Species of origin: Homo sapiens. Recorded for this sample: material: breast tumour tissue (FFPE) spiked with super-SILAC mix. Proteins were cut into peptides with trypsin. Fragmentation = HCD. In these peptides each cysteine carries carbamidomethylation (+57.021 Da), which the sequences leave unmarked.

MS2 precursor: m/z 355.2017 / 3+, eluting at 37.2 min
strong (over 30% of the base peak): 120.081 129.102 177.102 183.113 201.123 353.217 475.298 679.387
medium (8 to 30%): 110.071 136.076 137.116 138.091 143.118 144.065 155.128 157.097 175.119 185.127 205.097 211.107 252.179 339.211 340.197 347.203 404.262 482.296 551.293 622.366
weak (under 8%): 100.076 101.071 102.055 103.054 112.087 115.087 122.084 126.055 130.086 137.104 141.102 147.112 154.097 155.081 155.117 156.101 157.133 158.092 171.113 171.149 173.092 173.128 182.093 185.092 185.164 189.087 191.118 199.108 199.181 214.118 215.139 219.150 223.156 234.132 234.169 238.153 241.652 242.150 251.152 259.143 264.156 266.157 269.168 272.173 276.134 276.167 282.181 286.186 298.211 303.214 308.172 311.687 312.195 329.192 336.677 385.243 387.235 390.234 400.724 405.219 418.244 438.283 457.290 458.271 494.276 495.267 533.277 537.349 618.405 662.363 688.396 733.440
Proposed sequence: EVGVGFATRK (confident)
Formula: C47H78N14O14
Theoretical neutral mass: 1062.5822 Da
Cleavages seen: 7 of 9
Order taken from the database: E1-V2, G3-V4
Ions assigned:
a1	102.055
immonium R-NH3	112.087
immonium F	120.081
y1-H2O	129.102
y1-NH3	130.086
y1	147.112
a2	201.123
b2-H2O	211.107
internal-GVG	214.118
y4++	238.153
internal-GFA	276.134
y2-NH3	286.186
y2	303.214
y5++	311.687
internal-ATR	329.192
y6++	340.197
y3-NH3	387.235
y3	404.262
y8++	418.244
y4-H2O	457.290
y4-NH3	458.271
y4	475.298
y5	622.366
y6-NH3	662.363
y6	679.387